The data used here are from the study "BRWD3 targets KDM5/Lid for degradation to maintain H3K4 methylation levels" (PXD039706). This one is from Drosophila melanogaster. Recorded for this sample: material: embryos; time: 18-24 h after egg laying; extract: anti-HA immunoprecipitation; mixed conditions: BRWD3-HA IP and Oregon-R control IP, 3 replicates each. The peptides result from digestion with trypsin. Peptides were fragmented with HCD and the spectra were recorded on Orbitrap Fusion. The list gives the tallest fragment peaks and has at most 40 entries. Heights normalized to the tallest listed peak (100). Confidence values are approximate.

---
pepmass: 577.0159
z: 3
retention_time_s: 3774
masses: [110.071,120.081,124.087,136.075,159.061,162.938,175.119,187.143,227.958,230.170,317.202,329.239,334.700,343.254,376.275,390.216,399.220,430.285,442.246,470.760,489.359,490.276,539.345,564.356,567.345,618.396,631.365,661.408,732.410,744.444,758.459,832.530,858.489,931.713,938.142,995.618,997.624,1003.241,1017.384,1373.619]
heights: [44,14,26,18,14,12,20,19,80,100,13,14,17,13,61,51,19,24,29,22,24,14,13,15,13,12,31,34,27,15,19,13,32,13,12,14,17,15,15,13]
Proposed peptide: [TMT6plex]-SLGSGLNLPPTSK[TMT6plex]
Posterior probability: 99%
Molecular formula: C71[13C]8H135N17[15N]2O23 | Theoretical neutral mass: 1728.0187 Da | Bonds covered: 9 of 12 | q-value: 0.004 | Source protein: E3 SUMO-protein ligase RanBP2 (Nup358, A0A0B4K7J2) | Residues: 1927-1939 | Order not fixed by the main ion series: G3-G5, T11-S12
Peaks accounted for:
230.170 tag ion
317.202 b1
376.275 y1
430.285 b2
564.356 y3
631.365 b5
661.408 y4
744.444 b6
758.459 y5
858.489 b7